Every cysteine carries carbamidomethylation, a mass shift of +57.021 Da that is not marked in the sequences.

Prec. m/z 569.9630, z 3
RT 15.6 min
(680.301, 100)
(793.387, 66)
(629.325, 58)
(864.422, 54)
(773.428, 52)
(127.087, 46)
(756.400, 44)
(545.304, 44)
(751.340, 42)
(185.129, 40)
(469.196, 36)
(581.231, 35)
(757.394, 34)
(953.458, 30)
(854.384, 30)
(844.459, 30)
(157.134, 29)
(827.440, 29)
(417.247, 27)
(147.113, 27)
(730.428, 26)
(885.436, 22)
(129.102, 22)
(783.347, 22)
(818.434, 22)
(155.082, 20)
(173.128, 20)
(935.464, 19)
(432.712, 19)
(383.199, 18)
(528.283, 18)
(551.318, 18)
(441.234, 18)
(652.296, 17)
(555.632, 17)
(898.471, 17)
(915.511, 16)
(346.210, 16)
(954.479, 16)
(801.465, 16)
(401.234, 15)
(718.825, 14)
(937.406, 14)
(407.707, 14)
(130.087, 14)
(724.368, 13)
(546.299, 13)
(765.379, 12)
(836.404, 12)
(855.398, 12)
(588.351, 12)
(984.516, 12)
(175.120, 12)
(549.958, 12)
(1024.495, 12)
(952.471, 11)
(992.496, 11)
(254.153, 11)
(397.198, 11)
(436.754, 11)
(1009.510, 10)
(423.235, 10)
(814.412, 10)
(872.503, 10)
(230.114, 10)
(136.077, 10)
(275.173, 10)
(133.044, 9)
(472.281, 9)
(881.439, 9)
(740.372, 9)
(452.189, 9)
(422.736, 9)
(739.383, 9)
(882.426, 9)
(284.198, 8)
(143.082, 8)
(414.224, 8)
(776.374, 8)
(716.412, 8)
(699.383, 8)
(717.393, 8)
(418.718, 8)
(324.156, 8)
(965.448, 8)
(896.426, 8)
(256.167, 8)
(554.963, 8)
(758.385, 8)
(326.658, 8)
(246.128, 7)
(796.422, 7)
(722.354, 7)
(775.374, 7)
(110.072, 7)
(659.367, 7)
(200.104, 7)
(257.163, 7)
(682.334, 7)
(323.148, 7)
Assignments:
mz,ion
147.113,y1+ +K
275.173,y2+ +Q
346.210,y3+ +A
417.247,y4+ +A
545.304,y5+ +Q
716.412,y6+ +K[Carbamyl]
773.428,y7+ +G
844.459,y8+ +A
422.736,y8++
915.511,y9+ +A
323.148,b3+ +ANH
452.189,b4+ +E
581.231,b5+ +E
680.301,b6+ +V
793.387,b7+ +L
397.198,b7++
864.422,b8+ +A
432.712,b8++
935.464,b9+ +A
992.496,b10+ +G
129.102,y1-H2O+
130.087,y1-NH3+
257.163,y2-H2O+
528.283,y5-NH3+
699.383,y6-NH3+
756.400,y7-NH3+
827.440,y8-NH3+
414.224,y8-NH3++
898.471,y9-NH3+
775.374,b7-H2O+
200.104,internal AAG
256.167,internal LAA
284.198,internal VLA
110.072,imm(H)
ID: ANHEEVLAAGK[Carbamyl]QAAQK (0.90)
Molecular formula: C71H118N24O25 | Monoisotopic mass: 1706.8700 Da | Precursor error: -1.7 ppm | Protein match: Purine nucleoside phosphorylase (PNP, P00491) | Protein positions: 255-270 | Species: Homo sapiens | Measured neutral mass: 1706.867 Da

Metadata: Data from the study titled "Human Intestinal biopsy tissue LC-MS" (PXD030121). Organism of origin: Homo sapiens. Recorded for this sample: material: colon biopsy tissue; clinical group: severe ulcerative colitis; treatment: none (no infliximab history). Digestion was done with trypsin. How were the spectra acquired? On Orbitrap Exploris 480, using HCD.